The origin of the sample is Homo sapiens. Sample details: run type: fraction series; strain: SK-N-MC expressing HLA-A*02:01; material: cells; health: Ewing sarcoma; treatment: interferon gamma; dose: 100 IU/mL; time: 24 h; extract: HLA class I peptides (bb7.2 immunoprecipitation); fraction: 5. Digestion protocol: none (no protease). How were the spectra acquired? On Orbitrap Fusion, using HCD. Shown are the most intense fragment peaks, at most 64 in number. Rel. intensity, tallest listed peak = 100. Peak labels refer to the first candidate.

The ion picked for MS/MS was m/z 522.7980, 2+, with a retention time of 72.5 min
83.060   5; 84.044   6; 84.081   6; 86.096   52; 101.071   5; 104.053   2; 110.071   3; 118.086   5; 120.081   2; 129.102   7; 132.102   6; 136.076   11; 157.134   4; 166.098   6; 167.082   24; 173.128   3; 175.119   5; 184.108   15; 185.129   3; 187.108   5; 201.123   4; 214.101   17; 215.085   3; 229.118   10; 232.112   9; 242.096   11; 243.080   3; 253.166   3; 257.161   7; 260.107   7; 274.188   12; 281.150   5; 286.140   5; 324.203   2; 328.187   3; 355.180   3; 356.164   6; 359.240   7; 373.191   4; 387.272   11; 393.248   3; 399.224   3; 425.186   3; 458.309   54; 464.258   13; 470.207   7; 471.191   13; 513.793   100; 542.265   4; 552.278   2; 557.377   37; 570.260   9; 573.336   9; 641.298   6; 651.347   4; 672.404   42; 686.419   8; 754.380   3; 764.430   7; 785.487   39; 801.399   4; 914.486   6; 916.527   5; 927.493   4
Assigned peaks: {"513.793": "prec-18^2", "458.309": "y4", "86.096": "imm L/I", "672.404": "y6", "785.487": "y7", "557.377": "y5", "471.191": "b4-17", "464.258": "b8^2", "274.188": "y2", "242.096": "b2-18", "387.272": "y3", "229.118": "internal LD", "232.112": "a2", "570.260": "b5-17", "470.207": "b4-18", "257.161": "y2-17", "260.107": "b2", "84.044": "imm Q-17", "356.164": "b3-17", "641.298": "b6-17", "916.527": "y8", "101.071": "a1", "286.140": "internal DVA", "118.086": "y1", "157.134": "internal AI-28", "201.123": "internal LD-28", "373.191": "b3", "399.224": "internal LDVA", "185.129": "internal AI", "328.187": "internal LDV", "243.080": "b2-17", "355.180": "b3-18", "393.248": "y7^2", "754.380": "b7-17", "104.053": "imm M"}
Best candidate: QMLDVAIRV (confidence 99%)
Modified residues: none
Formula: C45H81N13O13S
Theoretical neutral mass: 1043.5798 Da
Mass error: +1.6 ppm
Share of listed intensity explained: 73%
Protein match: AP-3 complex subunit delta-1 (AP3D1, O14617)
Precursor neutral mass: 1043.581 Da